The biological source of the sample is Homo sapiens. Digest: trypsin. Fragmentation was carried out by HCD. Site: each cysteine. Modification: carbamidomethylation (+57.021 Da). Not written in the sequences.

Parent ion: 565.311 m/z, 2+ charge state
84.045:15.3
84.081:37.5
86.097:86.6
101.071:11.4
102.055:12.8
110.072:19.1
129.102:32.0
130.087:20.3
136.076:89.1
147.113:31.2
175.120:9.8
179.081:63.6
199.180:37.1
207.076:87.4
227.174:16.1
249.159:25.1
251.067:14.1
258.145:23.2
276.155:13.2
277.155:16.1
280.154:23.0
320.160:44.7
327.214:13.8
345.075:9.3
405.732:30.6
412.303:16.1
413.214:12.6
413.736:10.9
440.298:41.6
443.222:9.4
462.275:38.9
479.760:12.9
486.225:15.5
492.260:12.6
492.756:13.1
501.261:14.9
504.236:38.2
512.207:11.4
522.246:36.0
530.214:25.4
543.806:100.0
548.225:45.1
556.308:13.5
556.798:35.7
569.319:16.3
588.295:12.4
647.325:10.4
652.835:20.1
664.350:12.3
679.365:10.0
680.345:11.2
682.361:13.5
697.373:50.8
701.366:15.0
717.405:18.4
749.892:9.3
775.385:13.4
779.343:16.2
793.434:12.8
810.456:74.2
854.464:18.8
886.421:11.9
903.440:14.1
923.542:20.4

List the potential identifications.
(carb)-YLLQRHEK
Confidence: 99%
Other contenders: none

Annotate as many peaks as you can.
immonium E-H2O at 84.045 | immonium K-NH3 at 84.081 | immonium L/I at 86.097 | immonium Q at 101.071 | immonium E at 102.055 | immonium H at 110.072 | y1-H2O at 129.102 | y1-NH3 at 130.087 | immonium Y at 136.076 | y1 at 147.113 | a1 at 179.081 | int(LL-CO) at 199.180 | b1 at 207.076 | int(LL) at 227.174 | y2-H2O at 258.145 | y2 at 276.155 | b2 at 320.160 | y6^2 at 405.732 | y3 at 413.214 | y7^2 at 462.275 | b7^2 at 492.260 | parent-H2O^2 at 556.308 | parent-NH3^2 at 556.798 | y4 at 569.319 | y5-H2O at 679.365 | y5-NH3 at 680.345 | y5 at 697.373 | b5 at 717.405 | y6-NH3 at 793.434 | y6 at 810.456 | b6 at 854.464 | y7 at 923.542

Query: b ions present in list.
b1, b2, b5, b6 and b7.

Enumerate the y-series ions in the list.
y1, y2, y3, y4, y5, y6 and y7.